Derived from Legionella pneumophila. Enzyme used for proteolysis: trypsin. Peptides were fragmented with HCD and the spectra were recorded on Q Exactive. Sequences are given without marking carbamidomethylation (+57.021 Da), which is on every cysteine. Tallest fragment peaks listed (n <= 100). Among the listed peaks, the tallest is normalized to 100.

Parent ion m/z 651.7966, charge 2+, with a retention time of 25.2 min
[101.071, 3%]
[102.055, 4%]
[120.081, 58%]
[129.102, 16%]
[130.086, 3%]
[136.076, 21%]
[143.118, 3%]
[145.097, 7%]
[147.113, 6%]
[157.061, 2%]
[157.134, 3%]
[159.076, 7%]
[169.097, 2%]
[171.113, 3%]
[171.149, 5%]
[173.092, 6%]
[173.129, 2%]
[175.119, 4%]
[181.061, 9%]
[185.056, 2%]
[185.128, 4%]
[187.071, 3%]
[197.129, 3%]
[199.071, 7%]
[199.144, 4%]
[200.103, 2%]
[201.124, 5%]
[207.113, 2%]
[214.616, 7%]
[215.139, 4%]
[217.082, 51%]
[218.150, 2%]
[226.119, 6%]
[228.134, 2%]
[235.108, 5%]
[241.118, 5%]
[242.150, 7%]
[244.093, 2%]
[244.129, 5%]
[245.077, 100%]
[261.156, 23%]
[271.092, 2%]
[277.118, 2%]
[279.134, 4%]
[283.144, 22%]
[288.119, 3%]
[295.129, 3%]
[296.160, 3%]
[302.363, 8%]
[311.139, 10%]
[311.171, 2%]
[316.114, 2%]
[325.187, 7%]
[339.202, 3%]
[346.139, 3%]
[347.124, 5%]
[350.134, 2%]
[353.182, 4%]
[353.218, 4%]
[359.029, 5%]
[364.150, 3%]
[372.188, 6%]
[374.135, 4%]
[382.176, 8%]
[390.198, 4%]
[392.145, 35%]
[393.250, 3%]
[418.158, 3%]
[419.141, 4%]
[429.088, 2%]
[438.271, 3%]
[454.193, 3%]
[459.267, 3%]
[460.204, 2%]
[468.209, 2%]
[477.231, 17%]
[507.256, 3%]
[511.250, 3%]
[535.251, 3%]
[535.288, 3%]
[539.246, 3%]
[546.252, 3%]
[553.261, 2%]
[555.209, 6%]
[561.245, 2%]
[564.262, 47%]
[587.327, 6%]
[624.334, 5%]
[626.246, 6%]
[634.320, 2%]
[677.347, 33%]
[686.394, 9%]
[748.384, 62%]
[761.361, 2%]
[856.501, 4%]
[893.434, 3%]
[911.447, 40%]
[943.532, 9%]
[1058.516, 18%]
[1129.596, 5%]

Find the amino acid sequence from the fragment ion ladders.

The precursor ion at m/z 651.7966 carries charge 2+, so its neutral mass is 1301.579 Da.

The y series goes from the C-terminus, and its starting value is water plus a proton (19.018):
y1 147.113: +128.095 = K
y2 261.156: +114.043 = N
y3 390.198: +129.042 = E
y4 477.231: +87.033 = S
y5 564.262: +87.031 = S
y6 677.347: +113.085 = L/I
y7 748.384: +71.037 = A
y8 911.447: +163.063 = Y
y9 1058.516: +147.069 = F
From the end of the y ladder to the whole peptide (MH+): 244.07 = a gap that fits D + E, or M(+15.99) + P (order open)

b ions read from the N-terminal end; the starting point is a proton (1.007):
b2 245.077: +244.070 = a gap that fits D + E, or M(+15.99) + P (order open)
b3 392.145: +147.068 = F
b4 555.209: +163.064 = Y
b5 626.246: +71.037 = A

These steps get as far as <gap 244.070>FYALSSENK, leaving the gaps open. L stands for leucine or isoleucine, which have the same mass.

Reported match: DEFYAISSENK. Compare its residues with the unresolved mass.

Gap 244.070 -> DE (244.070)
Its calculated mass is 1301.578 Da, and the precursor gives 1301.579.

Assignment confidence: 0.99
Labelled peaks: 245.077 -> b2, 748.384 -> y7, 120.081 -> immonium F, 217.082 -> a2, 564.262 -> y5, 911.447 -> y8, 392.145 -> b3, 677.347 -> y6, 261.156 -> y2, 283.144 -> FY-CO internal, 136.076 -> immonium Y, 1058.516 -> y9, 477.231 -> y4, 129.102 -> y1-H2O, 311.139 -> FY internal, 382.176 -> FYA internal, 626.246 -> b5, 555.209 -> b4, 372.188 -> y3-H2O, 147.113 -> y1, 244.129 -> y2-NH3, 201.124 -> IS internal, 235.108 -> YA internal, 185.128 -> AI internal, 374.135 -> b3-H2O, 390.198 -> y3, 102.055 -> immonium E, 130.086 -> y1-NH3, 157.134 -> AI-CO internal, 893.434 -> y8-H2O, 364.150 -> a3, 546.252 -> y5-H2O, 418.158 -> SSEN internal, 173.129 -> IS-CO internal, 460.204 -> y4-NH3, 277.118 -> EF internal, 244.093 -> EN internal, 207.113 -> YA-CO internal